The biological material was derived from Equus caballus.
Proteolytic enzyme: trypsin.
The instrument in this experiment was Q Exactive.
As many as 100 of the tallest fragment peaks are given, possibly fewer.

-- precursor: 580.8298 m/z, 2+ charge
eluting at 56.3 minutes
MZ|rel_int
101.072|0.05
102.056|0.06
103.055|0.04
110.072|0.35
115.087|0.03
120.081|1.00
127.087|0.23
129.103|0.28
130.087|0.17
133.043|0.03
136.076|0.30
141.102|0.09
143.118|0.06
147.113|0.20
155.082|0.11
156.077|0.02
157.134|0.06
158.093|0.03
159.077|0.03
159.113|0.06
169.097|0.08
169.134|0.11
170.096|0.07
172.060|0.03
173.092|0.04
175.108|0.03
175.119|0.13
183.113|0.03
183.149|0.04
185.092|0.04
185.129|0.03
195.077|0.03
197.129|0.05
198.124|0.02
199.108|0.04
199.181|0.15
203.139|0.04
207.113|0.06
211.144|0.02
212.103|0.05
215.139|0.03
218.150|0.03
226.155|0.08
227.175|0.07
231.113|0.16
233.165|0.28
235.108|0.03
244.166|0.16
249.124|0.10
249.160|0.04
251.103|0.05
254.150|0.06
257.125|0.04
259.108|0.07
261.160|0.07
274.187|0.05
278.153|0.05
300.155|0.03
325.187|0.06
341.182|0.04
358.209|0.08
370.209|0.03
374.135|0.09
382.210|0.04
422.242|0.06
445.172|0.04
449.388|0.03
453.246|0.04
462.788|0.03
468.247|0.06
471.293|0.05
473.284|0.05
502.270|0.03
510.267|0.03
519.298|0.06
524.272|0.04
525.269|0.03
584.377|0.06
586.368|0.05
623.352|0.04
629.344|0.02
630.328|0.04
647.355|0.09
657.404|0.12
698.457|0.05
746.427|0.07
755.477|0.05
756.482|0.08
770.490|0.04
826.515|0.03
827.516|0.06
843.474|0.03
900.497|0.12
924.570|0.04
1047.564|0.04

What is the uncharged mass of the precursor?
1159.645 Da, obtained as 2 × (m/z − 1.00728).

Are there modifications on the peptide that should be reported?
No, none to report.

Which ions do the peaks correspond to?
120.08 imm(F), 233.17 a2, 129.10 y1-H2O, 147.11 y1, 130.09 y1-NH3, 900.50 y8, 647.36 y5, 746.43 y6, 261.16 b2, 325.19 internal PVQ, 254.15 internal GPV, 422.24 y7++, 519.30 y4, 278.15 y2, 101.07 imm(Q), 630.33 y5-NH3, 382.21 internal GPVQ, 453.25 internal PVQQ, 1047.56 y9, 843.47 y7, 502.27 y4-NH3, 370.21 internal QQI

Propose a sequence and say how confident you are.
IFGPVQQIMK (very strong, 99%)

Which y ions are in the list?
y1, y2, y4, y5, y6, y7, y8 and y9.

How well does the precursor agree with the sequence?
With a calculated m/z of 580.8285, the error comes to +2.3 ppm.